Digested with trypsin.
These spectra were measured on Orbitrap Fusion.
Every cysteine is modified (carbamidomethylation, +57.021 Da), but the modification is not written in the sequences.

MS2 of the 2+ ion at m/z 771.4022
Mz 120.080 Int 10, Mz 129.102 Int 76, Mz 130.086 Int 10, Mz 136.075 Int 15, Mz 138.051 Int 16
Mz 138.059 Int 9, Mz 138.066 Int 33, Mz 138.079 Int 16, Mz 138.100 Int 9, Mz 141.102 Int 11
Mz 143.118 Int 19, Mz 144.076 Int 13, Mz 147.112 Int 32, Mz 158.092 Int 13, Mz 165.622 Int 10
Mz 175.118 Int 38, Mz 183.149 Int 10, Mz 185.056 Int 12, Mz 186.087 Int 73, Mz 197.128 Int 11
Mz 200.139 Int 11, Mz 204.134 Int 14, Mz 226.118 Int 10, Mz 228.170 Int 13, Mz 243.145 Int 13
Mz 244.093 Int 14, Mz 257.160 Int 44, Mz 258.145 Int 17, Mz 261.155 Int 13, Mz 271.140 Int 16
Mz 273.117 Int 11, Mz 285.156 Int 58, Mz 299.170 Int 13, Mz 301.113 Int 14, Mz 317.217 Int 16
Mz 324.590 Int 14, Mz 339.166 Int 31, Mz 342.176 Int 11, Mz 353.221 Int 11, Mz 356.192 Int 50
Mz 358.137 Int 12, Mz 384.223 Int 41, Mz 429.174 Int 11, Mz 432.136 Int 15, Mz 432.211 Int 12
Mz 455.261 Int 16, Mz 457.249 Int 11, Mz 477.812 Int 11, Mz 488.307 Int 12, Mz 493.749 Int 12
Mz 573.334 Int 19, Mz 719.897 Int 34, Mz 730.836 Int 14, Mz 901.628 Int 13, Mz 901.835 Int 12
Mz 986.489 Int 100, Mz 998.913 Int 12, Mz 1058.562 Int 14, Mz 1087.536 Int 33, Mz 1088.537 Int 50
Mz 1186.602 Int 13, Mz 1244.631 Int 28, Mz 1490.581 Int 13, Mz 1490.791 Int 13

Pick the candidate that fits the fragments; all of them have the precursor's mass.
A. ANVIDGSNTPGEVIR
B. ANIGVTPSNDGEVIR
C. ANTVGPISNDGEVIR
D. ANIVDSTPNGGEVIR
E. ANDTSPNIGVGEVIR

(B)

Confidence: 0.99
Assignments: 158.092 is a2; 175.118 is y1; 186.087 is b2; 258.145 is int. GVT; 285.156 is int. NIG; 299.170 is b3; 339.166 is b4-NH3; 356.192 is b4; 384.223 is int. NIGV; 455.261 is b5; 493.749 is y9++; 573.334 is y5; 986.489 is y9; 1087.536 is y10; 1186.602 is y11